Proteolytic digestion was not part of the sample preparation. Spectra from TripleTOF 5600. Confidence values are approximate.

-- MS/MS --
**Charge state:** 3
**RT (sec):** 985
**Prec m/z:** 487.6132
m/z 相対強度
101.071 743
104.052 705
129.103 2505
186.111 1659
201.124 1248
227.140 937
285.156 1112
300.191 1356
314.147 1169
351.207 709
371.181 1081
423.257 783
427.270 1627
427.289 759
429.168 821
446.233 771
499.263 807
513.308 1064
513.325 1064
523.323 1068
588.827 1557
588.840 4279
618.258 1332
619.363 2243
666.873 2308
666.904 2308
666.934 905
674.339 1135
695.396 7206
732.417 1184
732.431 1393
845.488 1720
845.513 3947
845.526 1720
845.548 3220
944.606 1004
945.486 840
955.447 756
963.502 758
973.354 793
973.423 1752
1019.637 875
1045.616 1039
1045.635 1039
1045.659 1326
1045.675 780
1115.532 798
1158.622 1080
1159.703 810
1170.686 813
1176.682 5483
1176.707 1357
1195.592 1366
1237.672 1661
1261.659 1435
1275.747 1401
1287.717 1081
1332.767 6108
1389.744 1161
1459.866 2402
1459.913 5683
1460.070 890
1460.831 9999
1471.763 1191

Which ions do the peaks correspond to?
{"619.36": "y5+", "732.43": "y6+", "845.53": "y7+", "423.26": "y7++", "944.61": "y8+", "1045.64": "y9+", "523.32": "y9++", "1176.68": "y10+", "588.84": "y10++", "1275.75": "y11+", "1332.77": "y12+", "695.40": "y13++", "285.16": "b4+", "101.07": "a2+", "1460.83": "prec+", "427.29": "int TVLI", "104.05": "M immonium"}

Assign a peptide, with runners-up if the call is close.
AGGVMTVLIKRNTT (99%)

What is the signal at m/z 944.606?
It is y8+ at m/z 944.606: the last 8 residues (VLIKRNTT), charge 1+.